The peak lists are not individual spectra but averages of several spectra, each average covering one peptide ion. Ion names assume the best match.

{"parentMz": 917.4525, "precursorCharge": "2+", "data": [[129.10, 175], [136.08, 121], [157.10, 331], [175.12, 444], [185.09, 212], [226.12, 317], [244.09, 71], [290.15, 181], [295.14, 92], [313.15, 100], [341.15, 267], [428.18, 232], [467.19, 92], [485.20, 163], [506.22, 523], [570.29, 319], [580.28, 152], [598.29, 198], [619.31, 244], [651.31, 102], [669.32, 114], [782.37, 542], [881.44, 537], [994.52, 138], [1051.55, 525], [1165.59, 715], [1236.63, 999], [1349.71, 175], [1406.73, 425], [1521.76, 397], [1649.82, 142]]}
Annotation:
136.08,immonium Y
157.10,a2
175.12,y1
185.09,b2
226.12,internal PQ
244.09,internal QD
290.15,y2
295.14,b3-H2O
313.15,b3
341.15,internal PQD
428.18,b4
467.19,b5-H2O
485.20,b5
506.22,y4
570.29,a6
580.28,b6-H2O
598.29,b6
619.31,y5
651.31,b7-H2O
669.32,b7
782.37,y6
881.44,y7
994.52,y8
1051.55,y9
1165.59,y10
1236.63,y11
1349.71,y12
1406.73,y13
1521.76,y14
1649.82,y15
Candidates:
#1 SPQDGLANGIVYISEDR 99%
Calculated mass: 1832.8905 Da
Explained intensity: 98%
Bonds covered: 14 of 16
Protein: Ribose import ATP-binding protein RbsA (rbsA, P04983)
Location: 320-336
Order taken from the database: S1-P2, S14-E15

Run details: Sample: Escherichia coli. Fragmentation = HCD.